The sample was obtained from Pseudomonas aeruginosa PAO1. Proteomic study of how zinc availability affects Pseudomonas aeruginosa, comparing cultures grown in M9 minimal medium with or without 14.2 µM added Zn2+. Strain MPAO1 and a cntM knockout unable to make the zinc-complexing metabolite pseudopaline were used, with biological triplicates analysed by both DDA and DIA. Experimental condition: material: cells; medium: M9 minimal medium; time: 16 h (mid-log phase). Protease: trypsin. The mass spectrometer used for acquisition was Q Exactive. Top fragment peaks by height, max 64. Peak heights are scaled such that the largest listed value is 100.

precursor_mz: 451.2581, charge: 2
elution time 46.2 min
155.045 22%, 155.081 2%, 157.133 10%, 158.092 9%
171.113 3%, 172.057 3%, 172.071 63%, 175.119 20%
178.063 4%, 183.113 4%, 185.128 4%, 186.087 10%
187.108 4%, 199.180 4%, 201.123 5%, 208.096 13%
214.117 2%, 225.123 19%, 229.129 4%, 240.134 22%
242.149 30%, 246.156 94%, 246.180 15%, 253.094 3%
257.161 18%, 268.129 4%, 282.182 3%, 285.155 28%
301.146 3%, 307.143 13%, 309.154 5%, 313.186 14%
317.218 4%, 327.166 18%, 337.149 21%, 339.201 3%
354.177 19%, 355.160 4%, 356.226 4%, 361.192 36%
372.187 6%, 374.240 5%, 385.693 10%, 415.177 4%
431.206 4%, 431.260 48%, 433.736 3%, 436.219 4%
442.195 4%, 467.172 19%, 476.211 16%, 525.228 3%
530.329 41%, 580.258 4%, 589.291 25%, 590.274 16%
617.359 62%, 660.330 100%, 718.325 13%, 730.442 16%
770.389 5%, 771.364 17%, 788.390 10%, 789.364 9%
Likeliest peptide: GNLSVGGAVK
Probability: 99%
Other possibilities: nothing close
Chemical formula: C38H68N12O13 | Calculated mass: 900.5029 Da | Matched intensity: 37% | Cleavages seen: 7 of 9 | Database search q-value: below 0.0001 | Protein: Alanine--tRNA ligase (alaS, Q9I553) | Residues: 538-547 | Residues whose order the peaks leave open: G1-N2, V9-K10
Assignments:
172.071	b2
617.359	y7
431.260	y5
530.329	y6
285.155	b3
155.045	b2-NH3
354.177	b4-H2O
257.161	a3
730.442	y8
246.180	y2
186.087	GGA internal
372.187	b4
374.240	y4
317.218	y3
268.129	b3-NH3
356.226	y4-H2O
355.160	b4-NH3
214.117	VGG internal
Likely interfering peptide: LQALDDAR (2+, m/z 451.24): y1 175.119, b2 242.149, y2 246.156, b3 313.186, y4 476.211, y5 589.291, y6 660.330, y7 788.390